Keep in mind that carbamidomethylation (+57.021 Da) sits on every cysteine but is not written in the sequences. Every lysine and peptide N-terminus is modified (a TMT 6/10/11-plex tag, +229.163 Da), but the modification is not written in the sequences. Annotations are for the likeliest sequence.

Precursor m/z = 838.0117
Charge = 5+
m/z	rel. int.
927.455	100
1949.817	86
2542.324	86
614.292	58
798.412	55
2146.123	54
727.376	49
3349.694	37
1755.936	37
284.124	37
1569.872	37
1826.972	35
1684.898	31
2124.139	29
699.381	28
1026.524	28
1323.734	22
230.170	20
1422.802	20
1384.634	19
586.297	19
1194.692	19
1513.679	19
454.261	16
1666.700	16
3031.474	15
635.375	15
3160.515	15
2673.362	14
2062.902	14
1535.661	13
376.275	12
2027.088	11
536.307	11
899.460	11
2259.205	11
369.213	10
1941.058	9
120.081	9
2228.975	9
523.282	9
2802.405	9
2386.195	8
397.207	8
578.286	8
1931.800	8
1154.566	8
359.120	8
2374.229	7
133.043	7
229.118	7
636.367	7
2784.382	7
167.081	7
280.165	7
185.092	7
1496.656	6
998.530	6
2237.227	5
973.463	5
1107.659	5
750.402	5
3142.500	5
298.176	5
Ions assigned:
mz,ion
376.275,y1
536.307,y2
635.375,y3
750.402,y4
1107.659,y5
1194.692,y6
1323.734,y7
1422.802,y8
1569.872,y9
1684.898,y10
1755.936,y11
1826.972,y12
2027.088,y14
2124.139,y15
2237.227,y16
2374.229,y17
2542.324,y19
2673.362,y20
2802.405,y21
3031.474,y23
3160.515,y24
454.261,b2
614.292,b3
727.376,b4
798.412,b5
927.455,b6
1026.524,b7
578.286,b8^2
1384.634,b10
1513.679,b11
1949.817,b15
2062.902,b16
2784.382,y21-H2O
3142.500,y24-H2O
1931.800,b15-H2O
2228.975,b18-H2O
586.297,a3
699.381,a4
899.460,a6
998.530,a7
167.081,int PS-H2O
185.092,int PS
229.118,int EV
280.165,int LPS-H2O
298.176,int LPS
359.120,int END
369.213,int PSLA
120.081,F immonium
133.043,C(cam) immonium
230.170,cleaved tag
Peptide: SHCIAEVENDEMPADLPSLAADFVESKDVCK, carrying a sodium ion in place of a proton (+21.982 Da) at an undetermined site [high]
Protein match: Albumin (ALB, P02768)
Location: 311-341
Precursor neutral mass: 4185.022 Da

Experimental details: The sample was taken from Homo sapiens. Digestion enzyme: trypsin. Which instrument? Q Exactive HF-X. Processing: isotope clusters collapsed and converted to charge 1; other peaks left as measured.